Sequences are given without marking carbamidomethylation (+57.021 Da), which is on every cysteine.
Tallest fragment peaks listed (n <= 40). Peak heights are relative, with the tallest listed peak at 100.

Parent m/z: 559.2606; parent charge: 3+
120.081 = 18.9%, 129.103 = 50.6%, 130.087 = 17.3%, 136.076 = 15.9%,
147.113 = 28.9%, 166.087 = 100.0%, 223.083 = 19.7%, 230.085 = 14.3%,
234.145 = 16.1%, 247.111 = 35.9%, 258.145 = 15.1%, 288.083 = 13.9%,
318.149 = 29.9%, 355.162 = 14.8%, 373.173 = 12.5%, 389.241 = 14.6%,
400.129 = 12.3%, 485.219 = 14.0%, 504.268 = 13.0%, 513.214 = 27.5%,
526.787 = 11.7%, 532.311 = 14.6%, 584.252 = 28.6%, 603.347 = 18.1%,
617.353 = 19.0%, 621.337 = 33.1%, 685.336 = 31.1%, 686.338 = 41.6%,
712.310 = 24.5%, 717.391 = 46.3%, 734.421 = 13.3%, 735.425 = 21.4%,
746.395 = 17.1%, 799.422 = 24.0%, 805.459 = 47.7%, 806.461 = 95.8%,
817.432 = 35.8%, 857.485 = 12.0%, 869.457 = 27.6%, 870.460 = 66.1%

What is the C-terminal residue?
K, lysine.

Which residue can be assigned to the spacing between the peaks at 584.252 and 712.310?
The step is 128.058; glutamine (Q) has residue mass 128.059 and matches it.

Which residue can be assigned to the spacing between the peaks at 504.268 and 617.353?
The peaks are 113.085 apart, matching leucine or isoleucine (L/I) with residue mass 113.084.

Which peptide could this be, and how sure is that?
M(+15.99)HDLAQM(+15.99)AEIDLEK
Match confidence: 99%

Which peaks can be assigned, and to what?
ion	m/z
y1-H2O	129.103
y1-NH3	130.087
y1	147.113
y2-H2O	258.145
y3	389.241
b3	400.129
a4	485.219
y4	504.268
b4	513.214
b5	584.252
y5	617.353
b6	712.310
y6	746.395
y7-H2O	799.422
y7	817.432

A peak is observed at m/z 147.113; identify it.
m/z 147.113, ion y1, the last residue (K), charge 1+.

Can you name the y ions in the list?
y1, y3, y4, y5, y6 and y7.

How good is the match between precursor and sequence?
The calculated m/z equals 559.2604; accordingly, the error equals +0.4 ppm.